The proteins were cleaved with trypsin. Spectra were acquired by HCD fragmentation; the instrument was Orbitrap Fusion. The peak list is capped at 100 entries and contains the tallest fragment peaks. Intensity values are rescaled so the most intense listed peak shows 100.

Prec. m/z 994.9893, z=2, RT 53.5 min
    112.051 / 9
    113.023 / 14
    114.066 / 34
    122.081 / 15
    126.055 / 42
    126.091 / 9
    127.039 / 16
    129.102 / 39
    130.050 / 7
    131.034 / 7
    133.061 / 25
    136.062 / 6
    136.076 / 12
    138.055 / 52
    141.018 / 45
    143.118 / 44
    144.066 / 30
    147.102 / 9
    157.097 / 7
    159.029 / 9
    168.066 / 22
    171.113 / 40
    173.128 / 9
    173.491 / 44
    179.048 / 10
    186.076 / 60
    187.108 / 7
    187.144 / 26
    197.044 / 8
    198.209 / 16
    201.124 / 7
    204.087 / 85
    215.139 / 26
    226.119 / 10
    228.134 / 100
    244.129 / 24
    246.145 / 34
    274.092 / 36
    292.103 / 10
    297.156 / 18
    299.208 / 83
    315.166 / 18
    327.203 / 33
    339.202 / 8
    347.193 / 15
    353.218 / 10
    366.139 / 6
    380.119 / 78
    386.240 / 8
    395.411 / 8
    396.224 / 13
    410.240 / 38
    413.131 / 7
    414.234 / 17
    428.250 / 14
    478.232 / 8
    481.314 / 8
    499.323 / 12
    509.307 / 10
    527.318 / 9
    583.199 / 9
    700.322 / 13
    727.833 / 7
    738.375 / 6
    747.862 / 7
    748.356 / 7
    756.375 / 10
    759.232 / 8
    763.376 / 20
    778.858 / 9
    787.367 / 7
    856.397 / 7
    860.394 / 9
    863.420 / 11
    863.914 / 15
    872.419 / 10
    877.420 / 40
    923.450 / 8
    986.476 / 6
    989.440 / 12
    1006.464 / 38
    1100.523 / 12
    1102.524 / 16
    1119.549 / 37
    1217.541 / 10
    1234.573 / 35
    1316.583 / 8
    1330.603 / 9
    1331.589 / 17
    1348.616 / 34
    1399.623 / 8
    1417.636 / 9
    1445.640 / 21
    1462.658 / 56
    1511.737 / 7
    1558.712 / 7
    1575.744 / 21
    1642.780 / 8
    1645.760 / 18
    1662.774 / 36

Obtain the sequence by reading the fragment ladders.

Precursor (2+) at m/z 994.9893: neutral mass 1987.964 Da.

y ions: C-terminus first, starting mass water plus a proton (19.018):
y1 133.061: +114.043 = N
y2 246.145: +113.084 = L/I
y3 347.193: +101.048 = T
y4 478.232: +131.039 = M
y6 763.376: +285.144 = a gap (could be E + R, or V + W, in either order)
y7 877.420: +114.044 = N
y8 1006.464: +129.044 = E
y9 1119.549: +113.085 = L/I
y10 1234.573: +115.024 = D
y11 1348.616: +114.043 = N
y12 1462.658: +114.042 = N
y13 1575.744: +113.086 = L/I
y14 1662.774: +87.030 = S
From the last y ion up to MH+: 326.20 = unidentified residues

b-ion series, N-terminus onward, starting at 1.007 (a proton):
b2 171.113: +170.106 = a gap (could be A + V, or G + L/I, in either order)
b3 228.134: +57.021 = G
b4 327.203: +99.069 = V
b5 414.234: +87.031 = S
b6 527.318: +113.084 = L/I
b? 1511.737: +984.419 = unidentified residues
b? 1642.780: +131.043 = M
Delta mass, final b ion to full peptide (MH+ minus water): 328.18 = unidentified residues

These steps get as far as [170.106 Da]GVSLNNDLEN[285.144 Da]MTLN, leaving the gaps open. I and L are not distinguished.

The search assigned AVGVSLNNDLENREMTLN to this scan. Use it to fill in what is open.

170.106 Da is AV, whose residues add up to 170.106.
285.144 Da is RE, whose residues add up to 285.144.
Calculated mass 1987.963 Da; observed 1987.964 Da.

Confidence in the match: very strong
Peak labels:
133.06: y1+
246.15: y2+
347.19: y3+
478.23: y4+
763.38: y6+
877.42: y7+
1006.46: y8+
1119.55: y9+
1234.57: y10+
1348.62: y11+
1462.66: y12+
1575.74: y13+
1662.77: y14+
171.11: b2+
228.13: b3+
327.20: b4+
414.23: b5+
527.32: b6+
1511.74: b14+
756.38: b14++
1642.78: b15+
872.42: b16++
860.39: y7-NH3+
989.44: y8-NH3+
1102.52: y9-NH3+
1217.54: y10-NH3+
1330.60: y11-H2O+
1331.59: y11-NH3+
1445.64: y12-NH3+
1558.71: y13-NH3+
1645.76: y14-NH3+
396.22: b5-H2O+
509.31: b6-H2O+
738.38: b8-NH3+
747.86: b14-NH3++
863.42: b16-H2O++
863.91: b16-NH3++
143.12: a2+
299.21: a4+
386.24: a5+
499.32: a6+
986.48: precursor-NH3++
129.10: int(VG-CO)
157.10: int(VG)
173.13: int(SL-CO)
187.11: int(VS)
187.14: int(TL-CO)
201.12: int(SL)
215.14: int(TL)
226.12: int(GVS-H2O)
244.13: int(GVS)
297.16: int(SLN-H2O)
315.17: int(SLN)